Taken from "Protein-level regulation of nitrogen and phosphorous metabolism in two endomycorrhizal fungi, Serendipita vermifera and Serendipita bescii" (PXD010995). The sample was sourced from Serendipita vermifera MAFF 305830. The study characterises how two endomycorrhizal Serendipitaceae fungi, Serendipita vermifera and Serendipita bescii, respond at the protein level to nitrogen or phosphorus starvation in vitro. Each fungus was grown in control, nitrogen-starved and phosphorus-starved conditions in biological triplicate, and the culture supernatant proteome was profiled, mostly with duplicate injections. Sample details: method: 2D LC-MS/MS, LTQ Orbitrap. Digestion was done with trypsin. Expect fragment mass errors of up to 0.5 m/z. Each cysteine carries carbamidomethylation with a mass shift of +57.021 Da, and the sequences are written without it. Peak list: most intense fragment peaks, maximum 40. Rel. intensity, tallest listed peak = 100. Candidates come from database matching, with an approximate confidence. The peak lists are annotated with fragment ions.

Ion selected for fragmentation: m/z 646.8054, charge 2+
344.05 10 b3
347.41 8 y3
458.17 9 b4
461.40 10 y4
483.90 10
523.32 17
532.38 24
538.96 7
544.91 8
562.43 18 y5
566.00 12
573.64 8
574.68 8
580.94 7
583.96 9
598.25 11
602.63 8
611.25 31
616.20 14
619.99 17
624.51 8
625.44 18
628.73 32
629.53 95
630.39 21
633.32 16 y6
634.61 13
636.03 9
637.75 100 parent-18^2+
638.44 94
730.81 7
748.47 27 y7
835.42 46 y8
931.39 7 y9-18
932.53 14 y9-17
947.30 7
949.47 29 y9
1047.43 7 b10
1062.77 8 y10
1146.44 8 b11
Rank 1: DDLNSDATNTVK (0.99)
Formula: C51H85N15O24 | Explained intensity: 39% | Bonds covered: 10 of 11 | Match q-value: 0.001 | Source protein: Glyoxal oxidase (M408DRAFT_77965, A0A0C3AT25) | Residues: 500-511 | Species: Serendipita vermifera | Order not fixed by the main ion series: none